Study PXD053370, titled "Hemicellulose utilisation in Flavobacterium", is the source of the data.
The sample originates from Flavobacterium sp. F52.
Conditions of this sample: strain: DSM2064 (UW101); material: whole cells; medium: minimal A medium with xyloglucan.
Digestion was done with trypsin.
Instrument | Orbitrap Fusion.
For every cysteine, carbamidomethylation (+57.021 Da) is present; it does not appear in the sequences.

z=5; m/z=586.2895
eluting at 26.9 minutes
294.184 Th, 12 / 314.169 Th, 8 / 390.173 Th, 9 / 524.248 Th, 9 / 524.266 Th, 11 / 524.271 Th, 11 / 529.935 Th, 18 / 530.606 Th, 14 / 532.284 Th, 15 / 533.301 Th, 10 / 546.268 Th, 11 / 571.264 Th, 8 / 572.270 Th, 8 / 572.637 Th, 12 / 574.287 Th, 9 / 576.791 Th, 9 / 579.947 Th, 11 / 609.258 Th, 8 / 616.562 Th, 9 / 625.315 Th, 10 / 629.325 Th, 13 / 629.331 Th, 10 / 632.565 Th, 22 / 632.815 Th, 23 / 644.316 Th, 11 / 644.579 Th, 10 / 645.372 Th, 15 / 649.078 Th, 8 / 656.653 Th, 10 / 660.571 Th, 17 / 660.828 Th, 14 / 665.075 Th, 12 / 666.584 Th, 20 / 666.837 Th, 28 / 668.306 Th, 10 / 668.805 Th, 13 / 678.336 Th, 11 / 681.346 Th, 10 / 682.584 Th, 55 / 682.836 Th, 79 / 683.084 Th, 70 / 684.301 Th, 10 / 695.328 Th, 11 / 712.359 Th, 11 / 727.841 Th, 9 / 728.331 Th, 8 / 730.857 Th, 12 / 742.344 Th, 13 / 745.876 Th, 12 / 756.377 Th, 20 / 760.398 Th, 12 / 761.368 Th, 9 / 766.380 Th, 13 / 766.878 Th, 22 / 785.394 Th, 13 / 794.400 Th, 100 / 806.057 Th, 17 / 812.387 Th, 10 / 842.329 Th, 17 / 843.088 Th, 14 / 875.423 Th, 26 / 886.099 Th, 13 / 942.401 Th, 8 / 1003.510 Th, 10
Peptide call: SLAELM[+15.9949]HEDVAKPEITGSKDDLTHFK
Estimated confidence: fairly confident
PTMs: oxidation on M6
Formula: C127H203N33O44S
Intensity explained: 33%
Fragment matches:
- 294.184: y2
- 314.169: int. LAE
- 529.935: y14^3+
- 532.284: y4
- 546.268: y24^5+
- 571.264: b10^2+
- 572.637: y15^3+
- 574.287: y10^2+
- 629.331: y17^3+
- 645.372: y5
- 681.346: y12^2+
- 745.876: y13^2+
- 756.377: y20^3+
- 760.398: y6
- 785.394: y14-H2O^2+
- 794.400: y14^2+
- 843.088: y22^3+
- 875.423: y7
- 886.099: y23^3+
- 1003.510: y8